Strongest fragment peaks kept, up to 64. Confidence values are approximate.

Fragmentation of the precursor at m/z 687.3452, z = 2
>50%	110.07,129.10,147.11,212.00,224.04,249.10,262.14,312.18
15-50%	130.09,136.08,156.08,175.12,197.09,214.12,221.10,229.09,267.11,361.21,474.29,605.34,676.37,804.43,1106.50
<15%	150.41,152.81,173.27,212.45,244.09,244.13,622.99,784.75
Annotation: y1 +K (147.11), y2 +D (262.14), y3 +V (361.21), y4 +L (474.29), y5 +M (605.34), y6 +A (676.37), y7 +Q (804.43), b2 +VN (214.12), y1-H2O (129.10), y1-NH3 (130.09), y2-H2O (244.13), b2-NH3 (197.09), NN internal (229.09)
Peptide: VNNNQQAMLVDK [99%]
Chemical formula: C56H96N18O20S
Share of listed intensity explained: 52%
Protein: UDP-glucose 6-dehydrogenase YwqF (ywqF, P96718)
Taxon: Bacillus subtilis
Observed mass: 1372.676 Da
Residues the ladder does not order: V1-N2, N3-Q5

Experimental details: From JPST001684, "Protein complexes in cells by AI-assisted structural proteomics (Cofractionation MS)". The sample was taken from Bacillus subtilis subsp. subtilis str. 168. Recorded for this sample: strain: 168. Digestion of the proteins employed trypsin. These spectra were measured on Q Exactive.